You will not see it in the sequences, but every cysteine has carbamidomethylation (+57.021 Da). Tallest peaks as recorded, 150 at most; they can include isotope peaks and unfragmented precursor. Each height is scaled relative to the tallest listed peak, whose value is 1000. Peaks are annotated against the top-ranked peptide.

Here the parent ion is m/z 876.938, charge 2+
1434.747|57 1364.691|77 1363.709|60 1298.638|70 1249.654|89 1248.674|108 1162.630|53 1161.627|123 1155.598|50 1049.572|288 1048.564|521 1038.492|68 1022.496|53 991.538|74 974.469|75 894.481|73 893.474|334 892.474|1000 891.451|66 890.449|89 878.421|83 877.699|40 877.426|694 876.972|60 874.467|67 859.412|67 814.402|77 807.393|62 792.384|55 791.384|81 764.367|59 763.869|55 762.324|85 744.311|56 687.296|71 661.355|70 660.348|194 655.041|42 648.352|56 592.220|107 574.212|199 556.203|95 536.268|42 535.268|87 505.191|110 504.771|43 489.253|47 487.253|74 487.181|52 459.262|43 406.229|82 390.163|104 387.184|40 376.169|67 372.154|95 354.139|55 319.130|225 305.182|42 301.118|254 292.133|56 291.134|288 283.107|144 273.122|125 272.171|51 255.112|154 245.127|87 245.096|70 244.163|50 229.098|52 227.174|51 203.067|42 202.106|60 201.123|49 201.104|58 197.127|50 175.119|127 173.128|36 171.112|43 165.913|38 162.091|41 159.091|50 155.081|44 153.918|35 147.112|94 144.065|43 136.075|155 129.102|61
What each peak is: 147.112 y(1) +K; 305.182 y(3) +SA; 406.229 y(4) +T; 535.268 y(5) +E; 648.352 y(6) +L; 892.474 y(8) +PF; 991.538 y(9) +V; 1048.564 y(10) +G; 1161.627 y(11) +L; 1248.674 y(12) +S; 1363.709 y(13) +D; 1434.747 y(14) +A; 319.130 b(2) +[Acetyl]-EF; 390.163 b(3) +A; 505.191 b(4) +D; 592.220 b(5) +S; 762.324 b(7) +LG; 129.102 y(1)-H2O; 201.123 y(2)-NH3; 874.467 y(8)-H2O; 301.118 b(2)-H2O; 372.154 b(3)-H2O; 487.181 b(4)-H2O; 574.212 b(5)-H2O; 687.296 b(6)-H2O; 744.311 b(7)-H2O; 144.065 a(1); 291.134 a(2); 171.112 int(LG); 197.127 int(VP); 203.067 int(DS); 245.127 int(PF); 387.184 int(ADSL); 487.253 int(PFLE); 536.268 y(5) isotope; 893.474 y(8) isotope; 894.481 y(8) 2nd isotope; 1049.572 y(10) isotope; 1162.630 y(11) isotope
Best candidate: [Acetyl]-EFADSLGVPFLETSAK (55%)
Neutral mass: 1751.861 Da

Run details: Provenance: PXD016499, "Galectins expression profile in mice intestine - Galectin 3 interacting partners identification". In terms of species, the sample is from Mus musculus. Protein cleavage by trypsin. These are HCD spectra.